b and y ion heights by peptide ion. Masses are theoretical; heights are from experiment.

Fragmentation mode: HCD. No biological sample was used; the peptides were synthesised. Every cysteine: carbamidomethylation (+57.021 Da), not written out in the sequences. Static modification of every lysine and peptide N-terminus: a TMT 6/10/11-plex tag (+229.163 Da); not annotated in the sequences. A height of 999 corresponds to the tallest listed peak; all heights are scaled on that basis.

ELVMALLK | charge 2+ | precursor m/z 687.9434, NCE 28
[359.213, 666] b1
[376.276, 895] y1
[472.297, 624] b2
[489.360, 562] y2
[571.365, 999] b3
[602.444, 479] y3
[673.481, 666] y4
[702.406, 562] b4
[773.443, 416] b5
[804.521, 770] y5
[886.527, 354] b6
[903.590, 354] y6
[999.611, 312] b7
[1016.674, 270] y7

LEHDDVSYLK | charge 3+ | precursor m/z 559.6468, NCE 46
[305.182, 390] b3++
[343.254, 210] b1
[362.695, 430] b4++
[376.276, 470] y1
[420.208, 609] b5++
[472.297, 999] b2
[489.360, 290] y2
[609.356, 60] b3
[652.423, 90] y3
[724.383, 70] b4
[739.455, 110] y4
[839.410, 100] b5

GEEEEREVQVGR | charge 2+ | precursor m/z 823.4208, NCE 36
[175.119, 999] y1
[232.140, 210] y2
[287.192, 110] b1
[331.209, 170] y3
[416.234, 390] b2
[459.267, 140] y4
[486.765, 250] y8++
[544.757, 130] b7++
[545.277, 490] b3
[551.286, 300] y9++
[558.336, 589] y5
[615.807, 519] y10++
[658.320, 330] b9++
[674.319, 579] b4
[687.378, 440] y6
[707.854, 240] b10++
[736.365, 430] b11++
[843.480, 300] y7
[959.463, 240] b6
[972.522, 310] y8
[1088.506, 180] b7
[1101.565, 120] y9
[1187.574, 150] b8
[1315.633, 160] b9
[1414.701, 130] b10
[1471.723, 529] b11

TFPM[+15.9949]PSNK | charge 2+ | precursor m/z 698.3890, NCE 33
[331.218, 669] b1
[337.705, 40] y4++
[376.276, 140] y1
[411.223, 20] y5++
[459.749, 90] y6++
[478.286, 999] b2
[490.319, 90] y2
[533.284, 100] y7++
[575.339, 40] b3
[577.351, 40] y3
[674.403, 579] y4
[722.374, 90] b4
[821.439, 20] y5
[906.459, 10] b6
[918.492, 230] y6
[1020.502, 10] b7
[1065.560, 50] y7

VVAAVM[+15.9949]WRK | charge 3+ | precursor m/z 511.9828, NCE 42
[266.692, 60] y2++
[329.239, 450] b1
[359.732, 130] y3++
[376.276, 539] y1
[428.307, 380] b2
[499.344, 659] b3
[532.377, 30] y2
[570.381, 999] b4
[603.355, 20] y8++
[669.450, 340] b5
[718.456, 30] y3